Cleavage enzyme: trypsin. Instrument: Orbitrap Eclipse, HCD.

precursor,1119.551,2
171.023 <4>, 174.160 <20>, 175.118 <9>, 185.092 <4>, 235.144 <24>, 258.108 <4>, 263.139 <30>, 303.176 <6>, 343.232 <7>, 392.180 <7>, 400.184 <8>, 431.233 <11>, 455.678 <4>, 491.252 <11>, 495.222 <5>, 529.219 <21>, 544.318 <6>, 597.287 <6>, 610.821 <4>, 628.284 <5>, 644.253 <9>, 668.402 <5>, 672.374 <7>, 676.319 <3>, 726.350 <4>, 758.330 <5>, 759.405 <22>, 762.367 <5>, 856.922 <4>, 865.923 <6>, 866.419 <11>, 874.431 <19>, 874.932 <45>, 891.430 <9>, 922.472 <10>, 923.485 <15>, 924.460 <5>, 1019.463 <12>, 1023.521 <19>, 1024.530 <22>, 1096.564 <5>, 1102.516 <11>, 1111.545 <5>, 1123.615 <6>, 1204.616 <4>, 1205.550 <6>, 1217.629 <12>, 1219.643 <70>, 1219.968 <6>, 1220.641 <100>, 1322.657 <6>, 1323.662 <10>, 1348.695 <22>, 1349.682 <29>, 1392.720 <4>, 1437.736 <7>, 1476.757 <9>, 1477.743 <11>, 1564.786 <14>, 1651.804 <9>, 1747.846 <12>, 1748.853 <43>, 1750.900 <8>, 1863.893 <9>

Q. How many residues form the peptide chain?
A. 19 residues.

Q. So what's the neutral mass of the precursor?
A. Evaluating 2 × (m/z − 1.00728) gives 2237.087 Da.

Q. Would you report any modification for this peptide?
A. The answer is no.

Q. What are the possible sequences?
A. VYLDPSSQEPVTYSQLQQR (99%)

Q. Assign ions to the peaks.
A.
* 175.118 = y1
* 303.176 = y2
* 431.233 = y3
* 544.318 = y4
* 672.374 = y5
* 759.405 = y6
* 922.472 = y7
* 1023.521 = y8
* 1219.643 = y10
* 1348.695 = y11
* 1476.757 = y12
* 1747.846 = y15
* 874.431 = y15^2
* 263.139 = b2
* 491.252 = b4
* 762.367 = b7
* 1019.463 = b9
* 865.923 = y15-NH3^2
* 235.144 = a2
* 392.180 = internal-YLD
* 400.184 = internal-PSSQ
* 529.219 = internal-PSSQE
* 866.419 = y15-NH3^2 iso1
* 1024.530 = y8 iso1
* 1220.641 = y10 iso1

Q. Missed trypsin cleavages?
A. There are none.